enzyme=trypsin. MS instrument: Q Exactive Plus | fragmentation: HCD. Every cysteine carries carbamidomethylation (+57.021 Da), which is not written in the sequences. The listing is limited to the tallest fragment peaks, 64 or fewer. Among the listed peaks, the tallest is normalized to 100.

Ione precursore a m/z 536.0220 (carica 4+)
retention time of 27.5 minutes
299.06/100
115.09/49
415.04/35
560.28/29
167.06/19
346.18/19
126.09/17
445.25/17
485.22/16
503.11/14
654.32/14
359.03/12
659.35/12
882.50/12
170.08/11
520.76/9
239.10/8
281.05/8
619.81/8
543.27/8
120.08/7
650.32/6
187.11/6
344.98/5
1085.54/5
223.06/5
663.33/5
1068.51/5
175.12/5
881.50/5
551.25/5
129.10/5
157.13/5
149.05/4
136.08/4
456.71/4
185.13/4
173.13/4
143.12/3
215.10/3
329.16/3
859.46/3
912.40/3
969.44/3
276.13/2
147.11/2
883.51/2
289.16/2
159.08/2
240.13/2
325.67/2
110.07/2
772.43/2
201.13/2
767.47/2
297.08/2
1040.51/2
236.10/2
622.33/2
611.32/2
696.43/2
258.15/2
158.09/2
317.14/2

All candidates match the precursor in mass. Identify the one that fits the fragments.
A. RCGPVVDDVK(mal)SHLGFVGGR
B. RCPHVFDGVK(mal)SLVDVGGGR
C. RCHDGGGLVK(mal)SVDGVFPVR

B, peptide RCPHVFDGVK(mal)SLVDVGGGR. Tally of matched b and y ions: 6 for A, 17 for B and 3 for C.

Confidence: 99%
Assignments:
| m/z | ion |
|---|---|
| 175.12 | y1 |
| 289.16 | y3 |
| 346.18 | y4 |
| 445.25 | y5 |
| 560.28 | y6 |
| 659.35 | y7 |
| 772.43 | y8 |
| 859.46 | y9 |
| 317.14 | b2 |
| 551.25 | b4 |
| 276.13 | b4^2 |
| 650.32 | b5 |
| 325.67 | b5^2 |
| 456.71 | b7^2 |
| 969.44 | b8 |
| 485.22 | b8^2 |
| 1068.51 | b9 |
| 158.09 | y1-NH3 |
| 329.16 | y4-NH3 |
| 622.33 | a5 |
| 1040.51 | a9 |
| 110.07 | Imm-H |
| 120.08 | Imm-F |